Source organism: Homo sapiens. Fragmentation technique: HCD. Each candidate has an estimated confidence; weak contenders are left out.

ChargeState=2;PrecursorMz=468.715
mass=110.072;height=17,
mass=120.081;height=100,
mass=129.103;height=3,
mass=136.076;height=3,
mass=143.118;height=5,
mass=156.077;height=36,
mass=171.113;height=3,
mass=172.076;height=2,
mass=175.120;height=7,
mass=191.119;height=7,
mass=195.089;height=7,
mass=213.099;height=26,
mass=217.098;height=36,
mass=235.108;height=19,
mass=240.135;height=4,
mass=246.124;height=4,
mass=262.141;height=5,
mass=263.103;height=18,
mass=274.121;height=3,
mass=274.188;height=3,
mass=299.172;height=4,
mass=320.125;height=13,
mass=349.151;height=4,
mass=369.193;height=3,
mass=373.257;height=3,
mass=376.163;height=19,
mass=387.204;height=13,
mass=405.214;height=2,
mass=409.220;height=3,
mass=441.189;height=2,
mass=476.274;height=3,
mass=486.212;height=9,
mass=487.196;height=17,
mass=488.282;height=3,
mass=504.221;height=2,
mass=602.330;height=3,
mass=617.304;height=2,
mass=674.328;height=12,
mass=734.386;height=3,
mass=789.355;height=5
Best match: FDGLQYGH (99%)
Modified residues: none
Calculated mass: 935.4137 Da
Explained intensity: 75%
Source protein: Glutamyl-tRNA(Gln) amidotransferase subunit A, mitochondrial (QRSL1, Q9H0R6)
Order not fixed by the main ion series: none
Assigned peaks: 120.081 = imm. F | 156.077 = y1 | 213.099 = y2 | 376.163 = y3 | 235.108 = a2 | 263.103 = b2 | 110.072 = imm. H | 487.196 = y4-NH3 | 320.125 = b3 | 674.328 = y6 | 486.212 = y4-H2O | 195.089 = y2-H2O | 143.118 = int GL-CO | 789.355 = y7 | 299.172 = int GLQ | 349.151 = int QYG | 136.076 = imm. Y | 171.113 = int GL | 405.214 = int LQY | 504.221 = y4 | 617.304 = y5